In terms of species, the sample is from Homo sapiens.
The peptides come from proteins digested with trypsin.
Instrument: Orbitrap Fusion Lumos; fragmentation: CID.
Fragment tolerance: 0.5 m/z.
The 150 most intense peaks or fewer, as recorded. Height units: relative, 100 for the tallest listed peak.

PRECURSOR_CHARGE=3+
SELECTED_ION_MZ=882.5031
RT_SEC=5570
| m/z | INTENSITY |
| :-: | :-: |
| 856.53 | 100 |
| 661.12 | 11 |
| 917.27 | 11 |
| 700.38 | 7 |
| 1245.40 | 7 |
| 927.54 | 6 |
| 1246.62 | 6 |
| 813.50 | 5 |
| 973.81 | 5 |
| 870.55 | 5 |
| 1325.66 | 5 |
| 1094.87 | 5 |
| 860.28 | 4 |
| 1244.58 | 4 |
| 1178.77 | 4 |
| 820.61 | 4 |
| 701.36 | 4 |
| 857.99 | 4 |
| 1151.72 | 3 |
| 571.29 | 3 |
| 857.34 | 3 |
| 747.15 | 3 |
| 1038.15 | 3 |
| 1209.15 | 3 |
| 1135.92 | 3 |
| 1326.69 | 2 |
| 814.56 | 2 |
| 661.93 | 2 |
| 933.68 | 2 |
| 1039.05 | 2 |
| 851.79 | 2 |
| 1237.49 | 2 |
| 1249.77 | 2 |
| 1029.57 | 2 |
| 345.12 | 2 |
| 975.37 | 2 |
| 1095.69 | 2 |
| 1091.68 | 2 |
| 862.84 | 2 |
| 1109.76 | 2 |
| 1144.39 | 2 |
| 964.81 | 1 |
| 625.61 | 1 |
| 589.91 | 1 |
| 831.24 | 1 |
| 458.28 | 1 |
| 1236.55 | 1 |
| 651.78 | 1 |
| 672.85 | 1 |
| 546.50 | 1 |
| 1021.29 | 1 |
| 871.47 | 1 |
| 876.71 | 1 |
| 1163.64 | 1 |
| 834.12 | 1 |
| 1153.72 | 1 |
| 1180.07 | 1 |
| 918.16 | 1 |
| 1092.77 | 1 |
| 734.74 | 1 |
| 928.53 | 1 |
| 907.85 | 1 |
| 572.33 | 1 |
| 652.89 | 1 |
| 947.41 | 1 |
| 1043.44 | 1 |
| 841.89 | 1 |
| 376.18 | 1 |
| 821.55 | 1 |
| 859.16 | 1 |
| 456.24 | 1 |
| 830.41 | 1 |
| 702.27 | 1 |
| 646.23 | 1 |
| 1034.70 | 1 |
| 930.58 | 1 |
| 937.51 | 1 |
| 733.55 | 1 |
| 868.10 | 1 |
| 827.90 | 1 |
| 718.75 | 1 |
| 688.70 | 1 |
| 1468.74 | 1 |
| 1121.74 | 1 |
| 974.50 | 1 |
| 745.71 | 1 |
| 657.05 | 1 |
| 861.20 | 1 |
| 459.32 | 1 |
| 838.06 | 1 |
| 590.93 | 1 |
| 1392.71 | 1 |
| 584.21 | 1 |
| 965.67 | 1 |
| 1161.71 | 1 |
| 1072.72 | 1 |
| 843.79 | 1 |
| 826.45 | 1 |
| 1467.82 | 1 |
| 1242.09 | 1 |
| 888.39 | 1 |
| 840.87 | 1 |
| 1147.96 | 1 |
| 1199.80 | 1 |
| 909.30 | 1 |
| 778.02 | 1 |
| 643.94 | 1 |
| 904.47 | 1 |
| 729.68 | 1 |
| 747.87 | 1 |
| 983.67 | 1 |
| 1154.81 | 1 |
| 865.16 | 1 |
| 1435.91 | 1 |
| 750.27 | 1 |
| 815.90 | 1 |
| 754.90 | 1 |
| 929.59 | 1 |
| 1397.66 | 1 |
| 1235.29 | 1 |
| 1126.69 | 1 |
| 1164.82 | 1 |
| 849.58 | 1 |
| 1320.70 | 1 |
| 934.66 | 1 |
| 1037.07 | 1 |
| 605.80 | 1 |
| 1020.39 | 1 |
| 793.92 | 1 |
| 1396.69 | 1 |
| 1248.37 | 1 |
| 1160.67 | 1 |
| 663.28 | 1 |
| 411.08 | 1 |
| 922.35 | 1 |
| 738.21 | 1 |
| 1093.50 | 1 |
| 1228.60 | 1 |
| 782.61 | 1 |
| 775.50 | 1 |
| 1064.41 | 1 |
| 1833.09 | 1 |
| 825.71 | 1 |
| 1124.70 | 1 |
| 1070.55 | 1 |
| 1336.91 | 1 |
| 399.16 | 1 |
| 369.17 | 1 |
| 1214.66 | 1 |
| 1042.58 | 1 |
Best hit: [TMT6plex]-DILELGGPEGDAASGTISK[TMT6plex]K[TMT6plex] (prob. 99%)
Chemical formula: C107[13C]12H200N25[15N]3O38 | Theoretical neutral mass: 2644.4892 Da | Error: -0.7 ppm | Intensity explained: 61% | Bond coverage: 12 of 19 | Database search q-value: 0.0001 | From protein: DNA methyltransferase 1-associated protein 1 (DMAP1, Q9NPF5) | Neutral mass: 2644.487 Da
Interpreted peaks: 571.29 -> b3+; 572.33 -> b3+ isotope; 661.12 -> y9++; 700.38 -> b4+; 701.36 -> b4+ isotope; 747.15 -> y11++; 813.50 -> b5+; 814.56 -> b5+ isotope; 820.61 -> y3+; 821.55 -> y3+ isotope; 856.53 -> b16++; 860.28 -> y13++; 870.55 -> b6+; 871.47 -> b6+ isotope; 917.27 -> y15++; 927.54 -> b7+; 928.53 -> b7+ isotope; 973.81 -> y16++; 1038.15 -> y17++; 1094.87 -> y18++; 1135.92 -> b19++; 1178.77 -> y7+; 1325.66 -> b11+; 1326.69 -> b11+ isotope